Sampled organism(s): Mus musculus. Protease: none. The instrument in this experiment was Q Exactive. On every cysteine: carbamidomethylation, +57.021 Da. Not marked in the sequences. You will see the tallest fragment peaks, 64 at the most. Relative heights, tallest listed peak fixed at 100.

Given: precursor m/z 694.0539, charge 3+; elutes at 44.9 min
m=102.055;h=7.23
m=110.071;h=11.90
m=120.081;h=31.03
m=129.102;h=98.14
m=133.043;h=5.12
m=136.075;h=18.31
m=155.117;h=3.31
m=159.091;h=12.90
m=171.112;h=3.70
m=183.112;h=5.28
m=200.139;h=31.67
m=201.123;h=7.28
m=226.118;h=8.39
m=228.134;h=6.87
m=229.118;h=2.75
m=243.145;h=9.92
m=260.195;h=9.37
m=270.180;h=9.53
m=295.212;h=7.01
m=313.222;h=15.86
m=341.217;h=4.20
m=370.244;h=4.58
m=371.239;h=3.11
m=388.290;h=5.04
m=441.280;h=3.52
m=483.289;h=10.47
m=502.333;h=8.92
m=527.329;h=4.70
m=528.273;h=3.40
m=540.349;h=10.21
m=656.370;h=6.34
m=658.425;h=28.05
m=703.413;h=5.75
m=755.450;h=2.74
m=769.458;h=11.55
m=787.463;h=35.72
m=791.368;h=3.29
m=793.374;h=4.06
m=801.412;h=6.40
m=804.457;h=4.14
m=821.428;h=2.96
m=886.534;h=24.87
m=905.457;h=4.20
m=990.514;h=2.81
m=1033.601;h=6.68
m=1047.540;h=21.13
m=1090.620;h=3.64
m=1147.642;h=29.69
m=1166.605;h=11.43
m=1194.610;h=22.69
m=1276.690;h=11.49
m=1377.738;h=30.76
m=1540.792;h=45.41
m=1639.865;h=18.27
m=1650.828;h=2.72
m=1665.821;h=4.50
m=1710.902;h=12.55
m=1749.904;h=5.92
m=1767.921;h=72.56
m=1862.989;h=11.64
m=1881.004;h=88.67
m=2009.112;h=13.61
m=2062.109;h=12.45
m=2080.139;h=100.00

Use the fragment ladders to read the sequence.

Precursor m/z 694.0539 at 3+ works out to 2079.140 Da neutral mass.

The y ions, taken from the C-terminus, build up from water plus a proton (19.018):
y2 260.195: +241.177 = tentatively K + L/I, order unknown
y3 388.290: +128.095 = K
y4 502.333: +114.043 = N
y(n) 658.425: +156.092 = tentatively R, or G + V, order unknown
y(n) 787.463: +129.038 = E
y(n) 886.534: +99.071 = V
y(n) 1033.601: +147.067 = F
y(n) 1090.620: +57.019 = G
y(n) 1147.642: +57.022 = G
y(n) 1276.690: +129.048 = E
y(n) 1377.738: +101.048 = T
y(n) 1540.792: +163.054 = Y
y(n) 1639.865: +99.073 = V
y(n) 1710.902: +71.037 = A
y(n) 1767.921: +57.019 = G
y(n) 1881.004: +113.083 = L/I
y(n) 2009.112: +128.108 = K
The whole peptide (MH+) lies 71.04 above the last y ion, matching A

b ladder as read from the N-terminus, with a proton (1.007) as the base:
b2 200.139: +199.132 = tentatively A + K, order unknown
b3 313.222: +113.083 = L/I
b4 370.244: +57.022 = G
b5 441.280: +71.036 = A
b6 540.349: +99.069 = V
b7 703.413: +163.064 = Y
b8 804.457: +101.044 = T
b10 990.514: +186.057 = tentatively A + D, or E + G, order unknown
b11 1047.540: +57.026 = G
b12 1194.610: +147.070 = F

Reading, N- to C-terminus: AKLGAVYTEGGFVE[gap 156.092]NK[gap 241.177] (unresolved stretches are given as masses). I and L are not distinguished.

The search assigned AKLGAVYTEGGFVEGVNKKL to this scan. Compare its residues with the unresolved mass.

156.092: GV, 156.090 by calculation
241.177: KL, 241.179 by calculation
The peptide's calculated mass is 2079.136 Da.

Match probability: 99%
Interpreted peaks:
ion	m/z
precursor	2080.14
y18	1881.00
y17	1767.92
y14	1540.79
y7	787.46
b2	200.14
immonium F	120.08
y13	1377.74
y11	1147.64
y6	658.43
y8	886.53
b12	1194.61
b11	1047.54
immonium Y	136.08
y15	1639.87
b3	313.22
y19	2009.11
y16	1710.90
y18-H2O	1862.99
y7-H2O	769.46
y12	1276.69
b6	540.35
int. NK	243.15
y2	260.20
y4	502.33
int. VE-CO	201.12
immonium E	102.06
b3-H2O	295.21
int. GAV	228.13
y9	1033.60
y17-H2O	1749.90
b7	703.41
b2-NH3	183.11
y3	388.29
b4	370.24
int. LGAV	341.22
b8	804.46
int. LG	171.11
y10	1090.62
b5	441.28
int. NKK	371.24
b10	990.51
int. VE	229.12